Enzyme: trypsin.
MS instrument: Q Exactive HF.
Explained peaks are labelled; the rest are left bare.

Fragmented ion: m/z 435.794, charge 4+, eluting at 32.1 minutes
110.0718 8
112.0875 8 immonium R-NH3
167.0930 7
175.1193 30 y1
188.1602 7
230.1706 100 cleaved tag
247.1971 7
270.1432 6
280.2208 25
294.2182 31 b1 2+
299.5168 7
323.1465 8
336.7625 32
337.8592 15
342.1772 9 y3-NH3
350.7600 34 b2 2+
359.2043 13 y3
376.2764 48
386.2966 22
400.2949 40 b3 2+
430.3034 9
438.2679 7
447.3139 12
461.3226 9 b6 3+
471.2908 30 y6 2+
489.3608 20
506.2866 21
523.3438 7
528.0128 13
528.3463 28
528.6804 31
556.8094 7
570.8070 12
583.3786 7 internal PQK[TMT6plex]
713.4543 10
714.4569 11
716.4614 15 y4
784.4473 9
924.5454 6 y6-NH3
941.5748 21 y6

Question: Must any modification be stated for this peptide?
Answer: Yes, record a TMT 6/10/11-plex tag on the N-terminus, a TMT 6/10/11-plex tag on K1 and a TMT 6/10/11-plex tag on K6.

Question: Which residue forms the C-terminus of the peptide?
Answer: That is arginine (R).

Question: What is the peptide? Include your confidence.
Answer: [TMT6plex]-K[TMT6plex]IVPQK[TMT6plex]PSR (confident)

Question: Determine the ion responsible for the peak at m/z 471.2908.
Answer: At m/z 471.2908: y6 2+, corresponding to the last 6 residues (PQKPSR), charge 2+.

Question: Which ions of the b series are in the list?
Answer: b1, b2, b3 and b6.

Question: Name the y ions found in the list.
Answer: y1, y3, y4 and y6.